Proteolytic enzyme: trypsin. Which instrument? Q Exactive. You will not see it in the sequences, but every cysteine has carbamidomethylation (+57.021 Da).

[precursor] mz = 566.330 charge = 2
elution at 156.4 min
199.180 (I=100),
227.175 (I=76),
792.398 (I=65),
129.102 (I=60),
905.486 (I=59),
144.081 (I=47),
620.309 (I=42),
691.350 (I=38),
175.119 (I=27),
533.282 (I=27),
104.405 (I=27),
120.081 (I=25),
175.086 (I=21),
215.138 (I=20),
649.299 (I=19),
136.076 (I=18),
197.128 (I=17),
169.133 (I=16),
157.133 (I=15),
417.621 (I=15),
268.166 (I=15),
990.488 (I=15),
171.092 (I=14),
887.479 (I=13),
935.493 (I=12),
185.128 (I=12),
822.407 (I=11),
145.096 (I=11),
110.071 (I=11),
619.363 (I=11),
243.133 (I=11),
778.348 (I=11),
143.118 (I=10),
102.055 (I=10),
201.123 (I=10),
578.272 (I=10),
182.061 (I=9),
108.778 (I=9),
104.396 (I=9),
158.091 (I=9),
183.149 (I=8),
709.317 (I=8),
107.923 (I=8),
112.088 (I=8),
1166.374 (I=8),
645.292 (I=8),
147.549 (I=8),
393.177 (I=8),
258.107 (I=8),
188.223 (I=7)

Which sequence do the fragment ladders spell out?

Precursor: m/z 566.330; charge: 2+; neutral mass: 1130.645 Da.

For the y series, read from the C-terminus and start from water plus a proton (19.018):
y1 175.119: +156.101 = R
y 533.282: +358.163 = an open gap
y 620.309: +87.027 = S
y 691.350: +71.041 = A
y 792.398: +101.048 = T
y 905.486: +113.088 = L/I
Final y -> MH+: 226.17 = a gap consistent with L/I + L/I

The steps fix {226.17}LTAS{358.163}R, where a mass stands for residues that they leave open. Read L as L or I.

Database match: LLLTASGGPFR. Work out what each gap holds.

226.17 Da is LL, whose residues add up to 226.168.
358.163 Da is GGPF, whose residues add up to 358.164.
The peptide's calculated mass is 1130.645 Da.

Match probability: 0.99
Interpreted peaks:
175.119  y1
533.282  y5
620.309  y6
691.350  y7
792.398  y8
905.486  y9
227.175  b2
158.091  y1-NH3
887.479  y9-H2O
199.180  a2
197.128  int LT-H2O
215.138  int LT
112.088  imm(R-NH3)
120.081  imm(F)